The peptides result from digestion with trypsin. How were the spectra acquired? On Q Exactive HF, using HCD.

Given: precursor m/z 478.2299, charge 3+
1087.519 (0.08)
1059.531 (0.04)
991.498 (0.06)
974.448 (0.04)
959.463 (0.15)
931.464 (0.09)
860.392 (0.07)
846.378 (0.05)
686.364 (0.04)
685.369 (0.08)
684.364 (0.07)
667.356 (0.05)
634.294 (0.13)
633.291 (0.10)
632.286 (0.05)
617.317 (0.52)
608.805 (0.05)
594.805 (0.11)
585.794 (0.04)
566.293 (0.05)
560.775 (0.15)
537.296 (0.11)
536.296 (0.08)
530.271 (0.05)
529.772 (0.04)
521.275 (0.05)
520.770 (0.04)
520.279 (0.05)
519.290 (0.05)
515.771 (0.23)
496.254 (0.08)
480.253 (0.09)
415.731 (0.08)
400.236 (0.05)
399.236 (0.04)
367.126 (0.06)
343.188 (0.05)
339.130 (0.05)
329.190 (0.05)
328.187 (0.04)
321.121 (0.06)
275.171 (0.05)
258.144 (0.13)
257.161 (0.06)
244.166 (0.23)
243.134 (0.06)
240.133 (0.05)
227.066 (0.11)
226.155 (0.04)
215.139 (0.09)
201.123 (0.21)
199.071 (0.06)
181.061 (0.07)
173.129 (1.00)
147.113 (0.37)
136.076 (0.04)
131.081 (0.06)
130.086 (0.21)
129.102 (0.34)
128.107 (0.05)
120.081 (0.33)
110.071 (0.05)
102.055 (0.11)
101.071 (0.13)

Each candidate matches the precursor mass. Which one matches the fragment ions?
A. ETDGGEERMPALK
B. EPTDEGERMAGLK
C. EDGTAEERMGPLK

Candidate C.

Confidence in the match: 0.95
Identified fragments: y1 at 147.113; y7++ at 415.731; y8++ at 480.253; y9++ at 515.771; y10++ at 566.293; y11++ at 594.805; y1-H2O at 129.102; y1-NH3 at 130.086; y11-H2O++ at 585.794; b2-H2O at 227.066; a1 at 102.055